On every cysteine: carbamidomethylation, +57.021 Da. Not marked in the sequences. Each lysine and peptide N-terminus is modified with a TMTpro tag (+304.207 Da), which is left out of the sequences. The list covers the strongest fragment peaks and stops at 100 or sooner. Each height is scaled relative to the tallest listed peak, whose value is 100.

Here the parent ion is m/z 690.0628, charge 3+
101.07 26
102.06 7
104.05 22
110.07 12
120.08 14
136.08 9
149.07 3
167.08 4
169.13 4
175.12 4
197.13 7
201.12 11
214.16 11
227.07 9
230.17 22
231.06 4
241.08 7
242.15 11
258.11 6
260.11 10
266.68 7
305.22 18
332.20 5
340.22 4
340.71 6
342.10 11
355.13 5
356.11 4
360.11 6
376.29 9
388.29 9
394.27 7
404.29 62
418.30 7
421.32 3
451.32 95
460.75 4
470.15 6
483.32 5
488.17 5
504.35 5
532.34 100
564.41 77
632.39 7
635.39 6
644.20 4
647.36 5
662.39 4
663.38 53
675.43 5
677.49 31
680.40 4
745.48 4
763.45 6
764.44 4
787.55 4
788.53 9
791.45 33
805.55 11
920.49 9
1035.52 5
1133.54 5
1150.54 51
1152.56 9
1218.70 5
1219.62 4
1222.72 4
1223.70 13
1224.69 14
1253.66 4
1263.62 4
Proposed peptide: VQMQEDDIQLLK 99%
Elemental formula: C78[13C]14H156N18[15N]4O28S
Bond coverage: 11 of 11
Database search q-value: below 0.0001
Source protein: Echinoderm microtubule-associated protein-like 1 (Eml1, Q05BC3)
Location: 45-56
Order taken from the database: none
Annotation: 101.07: Imm-Q, 102.06: Imm-E, 104.05: Imm-M, 214.16: IQ-CO internal, 231.06: DD internal, 242.15: IQ internal, 258.11: QE internal, 260.11: QM internal, 305.22: intact tag, 376.29: a1, 404.29: b1, 451.32: y1, 488.17: QEDD internal, 504.35: a2, 532.34: b2, 564.41: y2, 635.39: a3, 663.38: b3, 677.49: y3, 763.45: a4, 788.53: y4-NH3, 791.45: b4, 805.55: y4, 920.49: b5, 1035.52: b6, 1150.54: b7, 1263.62: b8

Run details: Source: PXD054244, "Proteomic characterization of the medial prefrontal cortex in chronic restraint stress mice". The sample material stems from Mus musculus. Conditions of this sample: material: medial prefrontal cortex. Digest: trypsin. The instrument used was Orbitrap Fusion Lumos.